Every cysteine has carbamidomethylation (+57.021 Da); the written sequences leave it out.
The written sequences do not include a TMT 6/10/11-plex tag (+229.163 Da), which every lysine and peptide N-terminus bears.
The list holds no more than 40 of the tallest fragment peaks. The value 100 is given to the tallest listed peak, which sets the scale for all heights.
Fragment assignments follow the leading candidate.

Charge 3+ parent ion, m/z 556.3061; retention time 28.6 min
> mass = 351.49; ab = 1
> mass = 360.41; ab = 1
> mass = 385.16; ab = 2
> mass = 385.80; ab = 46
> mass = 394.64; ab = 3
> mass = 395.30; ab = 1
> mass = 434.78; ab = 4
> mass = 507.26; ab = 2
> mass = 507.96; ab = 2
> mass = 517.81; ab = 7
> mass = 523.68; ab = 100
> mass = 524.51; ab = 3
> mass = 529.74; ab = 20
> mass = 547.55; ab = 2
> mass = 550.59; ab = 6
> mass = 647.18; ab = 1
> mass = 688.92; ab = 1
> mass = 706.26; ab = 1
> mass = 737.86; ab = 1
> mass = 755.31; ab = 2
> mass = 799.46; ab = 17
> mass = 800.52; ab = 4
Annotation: 385.80 (b4-H3PO4^2), 523.68 (prec-H3PO4^3), 550.59 (prec-H2O^3), 799.46 (y7), 800.52 (y7 iso1)
Call: GKGS[Phospho]PQAQTVR, good
Molecular formula: C62[13C]8H122N19[15N]2O23P
Monoisotopic mass: 1665.8969 Da
Explained intensity: 77%
Protein match: Potassium voltage-gated channel subfamily KQT member 2 (Kcnq2, Q9Z351)
Organism: Mus musculus
Neutral mass: 1665.896 Da
Order not fixed by the main ion series: G1-S4, P5-R11

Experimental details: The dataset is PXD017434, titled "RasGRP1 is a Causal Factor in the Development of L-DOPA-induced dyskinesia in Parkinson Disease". Source species: Mus musculus. Conditions of this sample: material: striatum; treatment: L-DOPA; extract: phosphopeptide enrichment (Fe-NTA). Enzymatic digestion was performed using trypsin. Recorded with CID fragmentation (instrument: Orbitrap Fusion). MS2 resolution: low (0.5 m/z tolerance).